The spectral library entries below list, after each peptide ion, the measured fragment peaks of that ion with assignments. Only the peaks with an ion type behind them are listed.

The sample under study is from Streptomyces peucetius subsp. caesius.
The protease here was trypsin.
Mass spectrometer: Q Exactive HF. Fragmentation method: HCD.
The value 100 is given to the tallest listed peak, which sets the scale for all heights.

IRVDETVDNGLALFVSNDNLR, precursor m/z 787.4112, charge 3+
169.097 = 5 <VS-H2O internal>
171.113 = 10 <GL internal>
173.128 = 7 <TV-CO internal>
175.119 = 26 <y1>
185.129 = 7 <LA internal>
187.108 = 7 <VS internal>
201.123 = 15 <TV internal>
219.150 = 13 <FV-CO internal>
230.077 = 5 <DN internal>
233.166 = 10 <LF-CO internal>
247.145 = 5 <FV internal>
261.161 = 8 <LF internal>
285.157 = 4 <NGL internal>
287.100 = 8 <DNG internal>
288.205 = 4 <y2>
385.220 = 4 <y3-NH3>
402.246 = 34 <y3>
484.291 = 12 <b4>
517.270 = 9 <y4>
541.271 = 6 <b10-H2O 2+>
550.273 = 38 <b10 2+>
613.326 = 6 <b5>
631.314 = 29 <y5>
633.327 = 7 <b12-H2O 2+>
642.328 = 7 <b12 2+>
696.371 = 8 <b6-H2O>
701.327 = 7 <y6-NH3>
714.378 = 6 <b6>
718.349 = 100 <y6>
795.440 = 5 <b7-H2O>
813.453 = 15 <b7>
817.417 = 86 <y7>
928.476 = 19 <b8>
947.469 = 6 <y8-NH3>
948.478 = 6 <y8-NH3 iso1>
964.484 = 83 <y8>
1037.504 = 5 <y19-NH3 2+>
1042.511 = 6 <b9>
1071.543 = 5 <a10>
1077.571 = 32 <y9>
1081.528 = 5 <b10-H2O>
1099.538 = 61 <b10>
1148.599 = 34 <y10>
1184.630 = 9 <a11>
1212.626 = 16 <b11>
1283.660 = 38 <b12>
1396.750 = 16 <b13>
Confidence: confident

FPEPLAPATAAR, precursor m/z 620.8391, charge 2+
86.097 = 36 <imm(L/I)>
120.081 = 31 <imm(F)>
175.120 = 27 <y1>
183.150 = 20 <PL-CO internal>
199.107 = 9 <PE-CO internal>
211.144 = 25 <PL internal>
217.134 = 25 <a2>
227.102 = 29 <PE internal>
245.130 = 39 <b2>
282.183 = 18 <PLA internal>
374.173 = 12 <b3>
434.254 = 20 <y9 2+>
586.331 = 63 <y6>
657.364 = 29 <y7>
770.453 = 16 <y8>
867.506 = 100 <y9>
996.548 = 14 <y10>
Confidence: confident

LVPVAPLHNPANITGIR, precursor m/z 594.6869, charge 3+
158.093 = 7 <y1-NH3>
175.119 = 22 <y1>
185.165 = 43 <a2>
213.160 = 12 <b2>
268.165 = 29 <PVA internal>
282.184 = 4 <APL internal>
283.140 = 5 <NPA internal>
345.223 = 6 <y3>
348.205 = 9 <PLH internal>
419.238 = 9 <APLH internal>
446.273 = 18 <y4>
462.247 = 15 <PLHN internal>
478.301 = 11 <PVAPL internal>
546.801 = 15 <y10 2+>
615.361 = 7 <PVAPLH internal>
643.361 = 4 <y12-NH3 2+>
643.863 = 5 <y12-NH3 2+ iso1>
673.402 = 26 <y6>
687.386 = 26 <y13 2+>
736.917 = 4 <y14 2+>
744.432 = 11 <y7>
841.490 = 100 <y8>
938.517 = 6 <y9-NH3>
955.533 = 41 <y9>
1092.591 = 12 <y10>
1302.726 = 7 <y12>
Confidence: confident

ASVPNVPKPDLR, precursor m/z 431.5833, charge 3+
131.082 = 13 <a2>
141.065 = 5 <b2-H2O>
158.092 = 5 <y1-NH3>
159.077 = 18 <b2>
175.119 = 21 <y1>
240.134 = 7 <b3-H2O>
288.203 = 100 <y2>
311.173 = 31 <VPN internal>
438.232 = 7 <PKPD internal>
500.284 = 12 <y4>
518.301 = 21 <y9 2+>
725.429 = 87 <y6>
824.498 = 8 <y7>
938.552 = 11 <y8>
Confidence: confident